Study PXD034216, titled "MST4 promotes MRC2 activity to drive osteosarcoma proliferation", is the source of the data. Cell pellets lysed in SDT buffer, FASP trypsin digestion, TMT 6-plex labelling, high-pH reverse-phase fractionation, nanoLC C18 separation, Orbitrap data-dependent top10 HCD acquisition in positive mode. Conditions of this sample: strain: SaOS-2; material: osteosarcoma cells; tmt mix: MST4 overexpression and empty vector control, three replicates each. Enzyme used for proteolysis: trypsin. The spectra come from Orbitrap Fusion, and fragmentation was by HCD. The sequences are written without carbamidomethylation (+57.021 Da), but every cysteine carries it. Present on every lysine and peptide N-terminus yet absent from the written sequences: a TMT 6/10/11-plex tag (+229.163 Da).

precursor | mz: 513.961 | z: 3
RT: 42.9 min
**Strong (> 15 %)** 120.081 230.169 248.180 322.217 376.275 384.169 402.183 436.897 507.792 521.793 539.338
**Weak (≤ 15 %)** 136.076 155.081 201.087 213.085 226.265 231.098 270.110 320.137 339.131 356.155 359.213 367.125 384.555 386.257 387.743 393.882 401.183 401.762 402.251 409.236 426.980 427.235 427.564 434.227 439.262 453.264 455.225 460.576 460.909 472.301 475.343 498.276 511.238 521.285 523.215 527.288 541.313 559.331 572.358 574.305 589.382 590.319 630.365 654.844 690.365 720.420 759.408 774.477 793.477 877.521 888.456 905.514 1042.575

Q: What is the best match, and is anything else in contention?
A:
* ELSAEELYK	confident, 99%

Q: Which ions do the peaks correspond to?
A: 376.275: y1, 539.338: y2, 359.213: b1, 472.301: b2, 559.331: b3, 630.365: b4, 759.408: b5, 888.456: b6, 541.313: b3-H2O, 136.076: Y immonium, 230.169: tag ion

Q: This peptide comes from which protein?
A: Eukaryotic translation initiation factor 4 gamma 3 (EIF4G3, O43432), residues 1420 to 1428.